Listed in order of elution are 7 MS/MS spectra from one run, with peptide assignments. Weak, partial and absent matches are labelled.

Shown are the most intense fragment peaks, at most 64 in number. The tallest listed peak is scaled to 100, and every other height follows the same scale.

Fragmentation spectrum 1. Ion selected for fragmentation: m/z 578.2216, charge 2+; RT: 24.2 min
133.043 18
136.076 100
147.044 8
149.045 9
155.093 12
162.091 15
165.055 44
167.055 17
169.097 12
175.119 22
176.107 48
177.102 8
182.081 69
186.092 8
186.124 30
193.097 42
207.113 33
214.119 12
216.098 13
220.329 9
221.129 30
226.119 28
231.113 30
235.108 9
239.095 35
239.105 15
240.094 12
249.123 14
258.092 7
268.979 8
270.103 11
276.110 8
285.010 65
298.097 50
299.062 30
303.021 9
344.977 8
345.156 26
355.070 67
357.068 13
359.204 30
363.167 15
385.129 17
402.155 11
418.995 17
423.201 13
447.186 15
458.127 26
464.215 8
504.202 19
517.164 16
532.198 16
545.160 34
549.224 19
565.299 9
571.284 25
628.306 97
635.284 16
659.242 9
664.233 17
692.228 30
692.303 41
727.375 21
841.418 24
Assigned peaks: 182.081 -> y1+ +Y; 239.105 -> y2+ +G; 464.215 -> y4+ +PQ; 235.108 -> b2+ +FS; 532.198 -> b4+ +C(+57.02)H; 692.228 -> b5+ +C(+57.02); 447.186 -> y4-NH3+; 207.113 -> a2+; 504.202 -> a4+; 664.233 -> a5+; 133.043 -> immonium C(cam); 136.076 -> immonium Y
First choice: FSC(+57.02)HC(+57.02)PQGY - moderate

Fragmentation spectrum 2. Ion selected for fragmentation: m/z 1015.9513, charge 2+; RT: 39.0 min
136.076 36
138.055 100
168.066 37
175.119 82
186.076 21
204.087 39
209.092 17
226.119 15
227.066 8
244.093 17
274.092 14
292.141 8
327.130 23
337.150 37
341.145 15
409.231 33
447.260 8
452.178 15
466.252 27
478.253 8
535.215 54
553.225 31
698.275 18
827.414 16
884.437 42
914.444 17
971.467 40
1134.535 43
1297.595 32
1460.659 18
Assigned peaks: 175.119 -> y1+ +R; 466.252 -> y3+ +PH(+57.02); 884.437 -> y7+; 971.467 -> y8+ +S; 1134.535 -> y9+ +Y; 1297.595 -> y10+ +Y; 1460.659 -> y11+ +Y; 209.092 -> b2-H2O+; 337.150 -> b3-H2O+; 452.178 -> b4-H2O+; 553.225 -> b5-H2O+; 226.119 -> int(PQ); 244.093 -> int(QD); 292.141 -> int(PH(+57.02)); 341.145 -> int(PQD); 136.076 -> immonium Y
First choice: EPQDTYYYSPFSSPH(+57.02)R - very low

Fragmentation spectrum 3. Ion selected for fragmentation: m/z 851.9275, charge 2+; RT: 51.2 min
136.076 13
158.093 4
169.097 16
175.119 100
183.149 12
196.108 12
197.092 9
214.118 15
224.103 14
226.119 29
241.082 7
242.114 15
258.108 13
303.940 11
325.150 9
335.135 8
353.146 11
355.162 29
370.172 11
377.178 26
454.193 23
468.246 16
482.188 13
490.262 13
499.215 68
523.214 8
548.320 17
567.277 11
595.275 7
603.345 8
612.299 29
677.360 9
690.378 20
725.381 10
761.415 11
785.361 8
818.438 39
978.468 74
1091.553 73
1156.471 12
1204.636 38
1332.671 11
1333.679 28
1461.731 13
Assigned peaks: 175.119 -> y1+ +R; 377.178 -> y3+ +SD; 490.262 -> y4+ +I; 603.345 -> y5+ +L; 690.378 -> y6+ +S; 761.415 -> y7+ +A; 818.438 -> y8+ +G; 978.468 -> y9+ +C(+57.02); 1091.553 -> y10+ +L; 1204.636 -> y11+ +L; 1333.679 -> y12+ +E; 1461.731 -> y13+ +Q; 242.114 -> b2+ +(+57.02)-SP; 370.172 -> b3+ +Q; 499.215 -> b4+ +E; 612.299 -> b5+ +L; 725.381 -> b6+ +L; 158.093 -> y1-NH3+; 224.103 -> b2-H2O+; 353.146 -> b3-NH3+; 482.188 -> b4-NH3+; 595.275 -> b5-NH3+; 214.118 -> a2+; 226.119 -> int(PQ); 258.108 -> int(QE); 355.162 -> int(PQE); 468.246 -> int(PQEL)
First choice: (+57.02)-SPQELLC(+57.02)GASLISDR - moderate

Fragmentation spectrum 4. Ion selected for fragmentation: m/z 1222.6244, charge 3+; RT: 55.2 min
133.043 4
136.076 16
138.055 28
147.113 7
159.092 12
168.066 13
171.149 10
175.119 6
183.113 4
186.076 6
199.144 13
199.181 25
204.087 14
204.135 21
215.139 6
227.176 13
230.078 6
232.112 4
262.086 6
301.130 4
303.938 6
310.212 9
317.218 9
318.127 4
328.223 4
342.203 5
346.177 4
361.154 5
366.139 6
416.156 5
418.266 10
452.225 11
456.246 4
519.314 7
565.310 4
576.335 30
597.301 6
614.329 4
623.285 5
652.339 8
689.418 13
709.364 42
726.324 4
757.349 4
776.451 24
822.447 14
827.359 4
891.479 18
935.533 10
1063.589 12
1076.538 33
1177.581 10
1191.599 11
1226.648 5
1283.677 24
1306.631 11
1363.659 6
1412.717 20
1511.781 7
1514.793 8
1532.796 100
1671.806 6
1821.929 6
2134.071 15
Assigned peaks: 147.113 -> y1+ +K; 822.447 -> y14++; 346.177 -> b3+ +MLT; 1076.538 -> b9+; 652.339 -> b11++ +NL
First choice: MLTPTFHFTNLEDFLDVMNEQANILVNKLEK via the M+1 peak - low

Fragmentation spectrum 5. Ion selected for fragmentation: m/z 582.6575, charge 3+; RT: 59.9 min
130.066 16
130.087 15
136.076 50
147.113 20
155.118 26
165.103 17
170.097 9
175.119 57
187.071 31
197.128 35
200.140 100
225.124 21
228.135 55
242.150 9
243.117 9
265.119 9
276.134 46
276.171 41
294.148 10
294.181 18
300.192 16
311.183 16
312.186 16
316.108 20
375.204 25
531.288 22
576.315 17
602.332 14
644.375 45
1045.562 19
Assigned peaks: 175.119 -> y1+ +R; 531.288 -> y4+ +QLD; 644.375 -> y5+ +L; 1045.562 -> y10+; 228.135 -> b2+ +(+57.02)-GI; 375.204 -> b3+ +F; 602.332 -> b5+ +QV; 200.140 -> a2+; 242.150 -> int(LQ); 276.134 -> int(FQ)
First choice: (+57.02)-GIFQVVSGGTVLQLDR - very low

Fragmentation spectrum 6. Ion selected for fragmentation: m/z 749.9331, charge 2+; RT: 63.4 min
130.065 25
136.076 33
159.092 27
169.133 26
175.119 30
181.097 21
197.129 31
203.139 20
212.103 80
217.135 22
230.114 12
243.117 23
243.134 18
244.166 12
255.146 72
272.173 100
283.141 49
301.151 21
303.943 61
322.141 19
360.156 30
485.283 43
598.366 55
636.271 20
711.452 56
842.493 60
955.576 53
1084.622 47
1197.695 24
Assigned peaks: 175.119 -> y1+ +R; 272.173 -> y2+ +P; 485.283 -> y4+ +NV; 598.366 -> y5+ +I; 711.452 -> y6+ +L; 842.493 -> y7+ +M; 955.576 -> y8+ +L; 1084.622 -> y9+ +E; 1197.695 -> y10+ +L; 230.114 -> b3+ +GAT; 301.151 -> b4+ +A; 255.146 -> y2-NH3+; 212.103 -> b3-H2O+; 283.141 -> b4-H2O+; 169.133 -> int(VP-CO); 197.129 -> int(VP); 243.134 -> int(LE)
First choice: GATALELMLINVPR via the M+1 peak - high
Calculated monoisotopic mass: 1496.8385 Da
Explained intensity: 71%
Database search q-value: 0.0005
Species: Equus caballus
Order not shown by the fragments: G1-T3, N11-V12

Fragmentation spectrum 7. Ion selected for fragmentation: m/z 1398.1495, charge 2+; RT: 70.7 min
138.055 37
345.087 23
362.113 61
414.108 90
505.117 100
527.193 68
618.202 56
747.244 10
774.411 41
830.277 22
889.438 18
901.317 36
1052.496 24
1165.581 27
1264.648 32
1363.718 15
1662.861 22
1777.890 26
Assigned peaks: 774.411 -> y6+; 889.438 -> y7+ +D; 1052.496 -> y8+ +Y; 1165.581 -> y9+ +L; 1264.648 -> y10+ +V; 1363.718 -> y11+ +V; 1662.861 -> y14+ +GEL; 1777.890 -> y15+ +D; 345.087 -> b3+ +C(+57.02)SN(-17.03); 505.117 -> b4+ +C(+57.02); 618.202 -> b5+ +L; 747.244 -> b6+ +E; 830.277 -> b7-H2O+; 901.317 -> b8-H2O+
First choice: C(+57.02)SN(-17.03)C(+57.02)LETAVDGELVVLYDVNREEK - moderate

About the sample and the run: Sample source (organism): Equus caballus. Sample details: material: synovial fluid; health: osteochondrosis; extract: ProteoMiner low-abundance protein enrichment, on-bead tryptic digest. Digested with trypsin. These spectra were measured on Q Exactive.